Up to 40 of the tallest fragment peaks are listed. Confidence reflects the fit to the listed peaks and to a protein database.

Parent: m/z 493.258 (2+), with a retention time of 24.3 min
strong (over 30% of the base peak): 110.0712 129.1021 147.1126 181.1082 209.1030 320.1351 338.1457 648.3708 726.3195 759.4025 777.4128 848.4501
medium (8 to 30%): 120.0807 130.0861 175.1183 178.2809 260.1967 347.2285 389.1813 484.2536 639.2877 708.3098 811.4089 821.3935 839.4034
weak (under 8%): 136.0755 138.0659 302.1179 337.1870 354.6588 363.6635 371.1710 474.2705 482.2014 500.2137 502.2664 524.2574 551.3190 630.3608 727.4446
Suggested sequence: HAEPGFSLK
Certainty: 99%
Calculated mass: 984.5029 Da; Backbone bonds with an ion: 7 of 8; From protein: Membrane-associated tyrosine- and threonine-specific cdc2-inhibitory kinase (PKMYT1, Q99640); Position in protein: 34-42; Species: Homo sapiens; Residues the ladder does not order: G5-F6
Annotated peaks: [(147.11, "y1"), (260.20, "y2"), (347.23, "y3"), (551.32, "y5"), (648.37, "y6"), (777.41, "y7"), (848.45, "y8"), (209.10, "b2"), (338.15, "b3"), (639.29, "b6"), (726.32, "b7"), (363.66, "b7^2+"), (839.40, "b8"), (129.10, "y1-H2O"), (130.09, "y1-NH3"), (630.36, "y6-H2O"), (759.40, "y7-H2O"), (320.14, "b3-H2O"), (708.31, "b7-H2O"), (354.66, "b7-H2O^2+"), (821.39, "b8-H2O"), (181.11, "a2"), (811.41, "a8"), (484.25, "precursor-H2O^2+"), (389.18, "internal PGFS"), (502.27, "internal PGFSL"), (110.07, "H immonium"), (120.08, "F immonium")]

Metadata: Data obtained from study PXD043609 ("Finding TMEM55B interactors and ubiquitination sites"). The sample was prepared from Homo sapiens. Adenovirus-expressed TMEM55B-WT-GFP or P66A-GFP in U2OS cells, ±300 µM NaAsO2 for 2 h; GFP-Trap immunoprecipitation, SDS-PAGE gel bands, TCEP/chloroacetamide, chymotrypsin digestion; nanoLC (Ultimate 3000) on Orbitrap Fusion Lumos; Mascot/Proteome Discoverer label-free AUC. Sample details: strain: U2OS; material: cells; genotype: overexpression of TMEM55B-GFP; extract: GFP immunoprecipitation, gel bands. Mass spectrometer: Orbitrap Fusion Lumos. Fragmentation method: HCD.